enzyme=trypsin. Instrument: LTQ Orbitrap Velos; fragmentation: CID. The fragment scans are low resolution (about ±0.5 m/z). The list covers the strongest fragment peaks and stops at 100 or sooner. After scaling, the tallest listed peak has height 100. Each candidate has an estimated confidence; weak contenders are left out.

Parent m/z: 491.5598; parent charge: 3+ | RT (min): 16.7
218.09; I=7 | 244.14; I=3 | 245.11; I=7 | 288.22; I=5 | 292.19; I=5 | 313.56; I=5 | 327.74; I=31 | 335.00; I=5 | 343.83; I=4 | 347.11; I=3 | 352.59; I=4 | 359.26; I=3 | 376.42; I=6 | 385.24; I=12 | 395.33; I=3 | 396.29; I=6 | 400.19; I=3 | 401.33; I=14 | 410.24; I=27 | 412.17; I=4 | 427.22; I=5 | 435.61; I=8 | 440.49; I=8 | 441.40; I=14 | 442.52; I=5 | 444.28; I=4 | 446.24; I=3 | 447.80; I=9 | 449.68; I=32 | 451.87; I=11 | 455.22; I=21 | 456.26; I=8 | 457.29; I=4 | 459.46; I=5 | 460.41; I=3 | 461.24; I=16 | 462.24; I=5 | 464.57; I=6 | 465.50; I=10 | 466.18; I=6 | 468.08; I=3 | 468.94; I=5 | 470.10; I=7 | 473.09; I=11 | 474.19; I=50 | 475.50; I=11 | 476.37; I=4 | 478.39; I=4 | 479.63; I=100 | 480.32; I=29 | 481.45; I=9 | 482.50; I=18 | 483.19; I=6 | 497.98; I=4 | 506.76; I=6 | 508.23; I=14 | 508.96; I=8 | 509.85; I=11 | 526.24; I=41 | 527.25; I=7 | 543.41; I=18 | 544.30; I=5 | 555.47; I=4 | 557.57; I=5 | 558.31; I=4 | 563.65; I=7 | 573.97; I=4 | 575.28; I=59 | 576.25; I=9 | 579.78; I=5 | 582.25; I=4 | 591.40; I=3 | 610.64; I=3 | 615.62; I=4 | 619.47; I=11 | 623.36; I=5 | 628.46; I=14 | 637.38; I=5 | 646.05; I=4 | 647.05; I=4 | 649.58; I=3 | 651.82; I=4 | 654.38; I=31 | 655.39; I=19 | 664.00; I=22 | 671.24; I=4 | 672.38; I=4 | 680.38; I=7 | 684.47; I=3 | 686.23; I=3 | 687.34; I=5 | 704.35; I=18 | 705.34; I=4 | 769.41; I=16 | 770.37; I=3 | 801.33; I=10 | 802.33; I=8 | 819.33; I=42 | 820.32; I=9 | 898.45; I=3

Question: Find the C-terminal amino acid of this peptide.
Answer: Lysine, K.

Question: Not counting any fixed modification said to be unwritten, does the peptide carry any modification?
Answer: No, nothing to report.

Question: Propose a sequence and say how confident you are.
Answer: KYYAQDENNEAK, probability 0.99

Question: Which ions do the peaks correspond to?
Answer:
y2 218.09
y3 347.11
y4 461.24
y5 575.28
y6 704.35
y7 819.33
y7^2 410.24
y8^2 474.19
y9^2 509.85
b2 292.19
b3 455.22
b4 526.24
b5 654.38
b5^2 327.74
b6 769.41
b6^2 385.24
b7 898.45
b7^2 449.68
b10^2 628.46
y7-H2O 801.33
y7-H2O^2 401.33
b4-H2O 508.23
b10-H2O^2 619.47
a3 427.22
b11^2 or y11-H2O^2 664.00
b3+i 456.26
y4+i 462.24
b4+i 527.25
y5+i 576.25
y6+i 705.34
b6+i 770.37
y7+i 820.32